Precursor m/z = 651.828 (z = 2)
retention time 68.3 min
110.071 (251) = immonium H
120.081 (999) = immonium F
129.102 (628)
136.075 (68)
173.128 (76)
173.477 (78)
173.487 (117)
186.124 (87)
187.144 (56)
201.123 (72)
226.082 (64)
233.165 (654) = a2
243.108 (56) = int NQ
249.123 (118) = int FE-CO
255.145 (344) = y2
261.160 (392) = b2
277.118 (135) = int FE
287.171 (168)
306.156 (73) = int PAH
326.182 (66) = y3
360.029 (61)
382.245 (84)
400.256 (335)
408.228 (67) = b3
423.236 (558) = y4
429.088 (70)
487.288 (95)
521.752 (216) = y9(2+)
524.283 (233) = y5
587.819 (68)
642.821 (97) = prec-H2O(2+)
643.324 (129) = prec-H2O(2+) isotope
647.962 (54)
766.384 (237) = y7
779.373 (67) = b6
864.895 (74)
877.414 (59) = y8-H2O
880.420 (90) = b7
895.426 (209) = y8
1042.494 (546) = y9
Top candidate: FLFENQTPAHV
Reliability: high, 99%
Calculated mass: 1301.6404 Da; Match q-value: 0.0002; Protein match: U2 snRNP-associated SURP motif-containing protein (U2SURP, O15042); Species: Homo sapiens; Measured neutral mass: 1301.641 Da; Order not fixed by the main ion series: F1-L2, N5-Q6, H10-V11

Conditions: In terms of species, the sample is from Homo sapiens. Sample conditions: run type: fraction series; strain: SK-N-MC expressing HLA-A*02:01; material: cells; health: Ewing sarcoma; treatment: interferon gamma; dose: 100 IU/mL; time: 24 h; extract: HLA class I peptides (bb7.2 immunoprecipitation); fraction: 3. Protease digestion: not performed. Acquired on Orbitrap Fusion with HCD.